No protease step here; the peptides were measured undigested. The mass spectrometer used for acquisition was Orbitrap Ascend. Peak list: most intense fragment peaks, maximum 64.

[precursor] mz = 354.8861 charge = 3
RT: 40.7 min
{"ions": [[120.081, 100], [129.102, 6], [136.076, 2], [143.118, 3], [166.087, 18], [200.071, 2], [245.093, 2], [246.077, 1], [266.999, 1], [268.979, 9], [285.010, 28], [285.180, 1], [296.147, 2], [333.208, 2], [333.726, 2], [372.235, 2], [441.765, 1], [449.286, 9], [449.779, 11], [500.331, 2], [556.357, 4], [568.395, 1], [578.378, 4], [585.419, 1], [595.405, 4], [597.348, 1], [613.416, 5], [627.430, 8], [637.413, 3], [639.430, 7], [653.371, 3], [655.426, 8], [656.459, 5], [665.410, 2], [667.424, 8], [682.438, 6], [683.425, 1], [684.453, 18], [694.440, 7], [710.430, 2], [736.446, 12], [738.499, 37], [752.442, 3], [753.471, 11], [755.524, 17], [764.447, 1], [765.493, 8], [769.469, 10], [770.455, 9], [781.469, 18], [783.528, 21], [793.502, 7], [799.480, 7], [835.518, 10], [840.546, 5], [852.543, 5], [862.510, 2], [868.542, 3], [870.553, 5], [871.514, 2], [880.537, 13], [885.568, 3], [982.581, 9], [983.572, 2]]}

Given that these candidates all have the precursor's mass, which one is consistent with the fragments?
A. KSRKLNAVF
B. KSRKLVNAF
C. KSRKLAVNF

C, sequence KSRKLAVNF. How many b and y ions match? 5 for A, 5 for B and 7 for C.

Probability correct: 0.99
Marked peaks: 120.08 -> immonium F; 166.09 -> y1; 333.73 -> b6-H2O 2+; 372.24 -> b3; 449.29 -> b8 2+; 500.33 -> b4; 585.42 -> a5; 595.41 -> b5-H2O; 613.42 -> b5; 656.46 -> a6; 667.42 -> b6-NH3; 684.45 -> b6; 755.52 -> a7; 783.53 -> b7; 880.54 -> b8-NH3